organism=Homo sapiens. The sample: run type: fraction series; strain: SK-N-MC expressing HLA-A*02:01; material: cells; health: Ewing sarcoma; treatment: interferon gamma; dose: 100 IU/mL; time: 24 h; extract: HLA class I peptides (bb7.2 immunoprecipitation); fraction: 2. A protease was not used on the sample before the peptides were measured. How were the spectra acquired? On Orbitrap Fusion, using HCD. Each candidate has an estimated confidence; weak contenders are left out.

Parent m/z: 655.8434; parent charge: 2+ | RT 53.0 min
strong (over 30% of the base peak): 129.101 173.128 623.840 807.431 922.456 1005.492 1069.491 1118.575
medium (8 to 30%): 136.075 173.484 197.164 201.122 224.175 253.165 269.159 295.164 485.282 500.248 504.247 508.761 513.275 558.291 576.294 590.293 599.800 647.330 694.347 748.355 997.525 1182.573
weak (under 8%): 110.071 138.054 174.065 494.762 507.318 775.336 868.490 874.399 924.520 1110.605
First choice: KLM[Oxidation]DLRNEYL, very high
Modified residues: oxidation on M3 | Formula: C57H95N15O18S | Mass error: +1.7 ppm | Matched intensity: 61% | Bonds covered: 7 of 9 | Measured neutral mass: 1309.672 Da
Matched peaks:
ion	m/z
y2	295.164
y5	694.347
y6	807.431
y7	922.456
y8	1069.491
y9	1182.573
b4	504.247
b8++	508.761
b9++	590.293
y8-CH4SO	1005.492
y9-CH4SO	1118.575
b2-H2O	224.175
b8-NH3++	500.248
precursor-CH4SO++	623.840
precursor-NH3++	647.330
int. LRNE	513.275
imm Y	136.075